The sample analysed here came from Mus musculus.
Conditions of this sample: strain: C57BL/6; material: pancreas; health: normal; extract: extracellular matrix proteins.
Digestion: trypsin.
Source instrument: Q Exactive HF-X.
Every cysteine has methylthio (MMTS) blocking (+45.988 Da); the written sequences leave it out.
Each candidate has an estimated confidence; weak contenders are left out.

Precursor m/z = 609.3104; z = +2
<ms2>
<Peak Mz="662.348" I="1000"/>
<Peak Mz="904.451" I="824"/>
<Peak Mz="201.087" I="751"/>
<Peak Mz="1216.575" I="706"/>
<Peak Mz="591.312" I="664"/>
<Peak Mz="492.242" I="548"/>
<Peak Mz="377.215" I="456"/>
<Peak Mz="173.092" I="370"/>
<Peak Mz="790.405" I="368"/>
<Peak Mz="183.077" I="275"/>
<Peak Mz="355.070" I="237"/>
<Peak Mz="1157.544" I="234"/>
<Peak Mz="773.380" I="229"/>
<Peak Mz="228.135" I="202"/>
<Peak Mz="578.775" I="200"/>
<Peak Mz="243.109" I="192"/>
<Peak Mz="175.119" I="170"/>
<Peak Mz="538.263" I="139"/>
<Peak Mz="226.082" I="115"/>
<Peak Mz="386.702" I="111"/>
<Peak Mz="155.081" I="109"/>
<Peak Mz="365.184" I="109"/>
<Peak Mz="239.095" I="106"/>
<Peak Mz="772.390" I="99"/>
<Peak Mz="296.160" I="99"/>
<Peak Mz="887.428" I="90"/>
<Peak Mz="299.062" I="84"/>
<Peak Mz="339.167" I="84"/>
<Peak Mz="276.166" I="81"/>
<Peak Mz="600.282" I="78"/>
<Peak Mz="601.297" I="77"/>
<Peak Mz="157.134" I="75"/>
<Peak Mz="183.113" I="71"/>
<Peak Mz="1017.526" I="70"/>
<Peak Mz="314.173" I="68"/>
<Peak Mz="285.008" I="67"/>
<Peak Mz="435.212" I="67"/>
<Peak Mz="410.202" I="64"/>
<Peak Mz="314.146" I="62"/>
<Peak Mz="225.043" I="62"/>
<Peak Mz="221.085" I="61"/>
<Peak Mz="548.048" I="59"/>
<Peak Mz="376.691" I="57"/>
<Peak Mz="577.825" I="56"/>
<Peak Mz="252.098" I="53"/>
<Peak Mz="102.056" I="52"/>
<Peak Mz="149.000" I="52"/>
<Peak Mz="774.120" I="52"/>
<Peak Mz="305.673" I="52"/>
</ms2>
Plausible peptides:
1) EALNQAVN(deam)TTR - 0.99
Theoretical neutral mass: 1216.6048 Da
Precursor mass error: +1.2 ppm
Explained intensity: 71%
Cleavages seen: 9 of 10
Stretches of unproven order: E1-A2
Peak identities: 102.06 a1; 173.09 a2; 175.12 y1; 183.08 b2-H2O; 201.09 b2; 228.14 internal LN; 243.11 internal NQ; 276.17 y2; 296.16 y5^2; 314.15 internal NQA; 314.17 b3; 377.22 y3; 386.70 y7-H2O^2; 410.20 b4-H2O; 492.24 y4; 538.26 b5-H2O; 591.31 y5; 662.35 y6; 772.39 y7-H2O; 773.38 y7-NH3; 790.41 y7; 887.43 y8-NH3; 904.45 y8; 1017.53 y9